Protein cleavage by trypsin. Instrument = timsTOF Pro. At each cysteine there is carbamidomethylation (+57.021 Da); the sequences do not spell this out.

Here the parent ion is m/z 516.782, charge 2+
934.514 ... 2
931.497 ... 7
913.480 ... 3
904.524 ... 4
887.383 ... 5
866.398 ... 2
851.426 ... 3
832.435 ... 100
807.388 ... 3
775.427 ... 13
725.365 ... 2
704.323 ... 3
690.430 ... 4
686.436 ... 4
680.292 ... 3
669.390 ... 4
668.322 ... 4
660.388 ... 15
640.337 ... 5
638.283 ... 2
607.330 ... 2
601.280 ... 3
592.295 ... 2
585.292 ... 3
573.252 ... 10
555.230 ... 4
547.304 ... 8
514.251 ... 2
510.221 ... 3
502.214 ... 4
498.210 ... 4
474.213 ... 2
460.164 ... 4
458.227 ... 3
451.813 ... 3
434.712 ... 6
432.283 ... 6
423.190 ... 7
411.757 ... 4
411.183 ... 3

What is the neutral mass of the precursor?
That works out to 1031.549 Da: (m/z − 1.00728) × 2.

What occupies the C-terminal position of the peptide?
Lysine (K).

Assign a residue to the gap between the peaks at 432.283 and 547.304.
gap=115.021; residue=aspartate (D); residue mass=115.027

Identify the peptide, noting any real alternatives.
* TVGN[Deamidated]IDTALK, probability 99%

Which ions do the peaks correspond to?
y4 432.283
y5 547.304
b6 601.280
y6 660.388
y7 775.427
y8 832.435
y9-H2O 913.480
y9 931.497

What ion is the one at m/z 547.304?
You are looking at y5 at m/z 547.304, which corresponds to the last 5 residues (DTALK), charge 1+.

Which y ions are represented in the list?
y4, y5, y6, y7, y8 and y9.